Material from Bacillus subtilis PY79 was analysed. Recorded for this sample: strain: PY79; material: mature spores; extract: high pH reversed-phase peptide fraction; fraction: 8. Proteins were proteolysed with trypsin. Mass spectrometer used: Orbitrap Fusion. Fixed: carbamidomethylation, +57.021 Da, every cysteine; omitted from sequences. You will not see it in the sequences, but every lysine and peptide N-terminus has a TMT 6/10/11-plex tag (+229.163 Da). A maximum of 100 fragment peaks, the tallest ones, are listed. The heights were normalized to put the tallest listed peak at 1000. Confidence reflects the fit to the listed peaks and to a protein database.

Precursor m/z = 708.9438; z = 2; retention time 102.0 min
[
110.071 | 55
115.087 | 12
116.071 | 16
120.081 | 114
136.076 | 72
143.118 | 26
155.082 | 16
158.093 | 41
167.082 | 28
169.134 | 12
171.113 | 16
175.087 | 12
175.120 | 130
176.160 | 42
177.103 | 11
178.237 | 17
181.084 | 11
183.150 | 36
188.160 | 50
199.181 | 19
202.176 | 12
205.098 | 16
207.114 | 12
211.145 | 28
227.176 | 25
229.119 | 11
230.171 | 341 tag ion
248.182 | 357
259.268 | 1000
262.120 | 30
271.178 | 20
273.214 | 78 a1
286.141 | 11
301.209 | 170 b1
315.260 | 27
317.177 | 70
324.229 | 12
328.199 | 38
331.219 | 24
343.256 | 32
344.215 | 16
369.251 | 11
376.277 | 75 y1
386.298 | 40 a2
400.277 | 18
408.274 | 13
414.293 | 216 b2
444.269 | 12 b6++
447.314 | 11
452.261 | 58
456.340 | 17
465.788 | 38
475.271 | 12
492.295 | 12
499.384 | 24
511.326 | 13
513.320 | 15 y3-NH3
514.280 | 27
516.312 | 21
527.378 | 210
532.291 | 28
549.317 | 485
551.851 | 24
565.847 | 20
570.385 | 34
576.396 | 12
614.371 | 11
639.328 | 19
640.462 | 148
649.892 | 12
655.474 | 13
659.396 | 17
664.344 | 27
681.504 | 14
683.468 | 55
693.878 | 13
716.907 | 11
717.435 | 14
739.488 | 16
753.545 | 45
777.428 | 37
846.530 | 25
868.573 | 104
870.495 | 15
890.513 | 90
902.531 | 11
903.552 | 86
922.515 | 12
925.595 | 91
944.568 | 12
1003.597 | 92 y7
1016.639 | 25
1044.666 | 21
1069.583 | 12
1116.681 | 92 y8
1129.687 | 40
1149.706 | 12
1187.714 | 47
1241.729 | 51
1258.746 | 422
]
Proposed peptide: ALRIM(ox)GPGK (confidence 50%) / ALIRM(ox)GPGK (confidence 40%)
Two adjacent residues could be the other way round.
Observed mass: 1415.873 Da
Looks chimeric with: TPVSQQWFGILPYGFR (3+, m/z 709.05): y1 (175.120) | b4 (614.371) | y5 (639.328) | b6 (870.495) | y8 (922.515) | y9 (1069.583)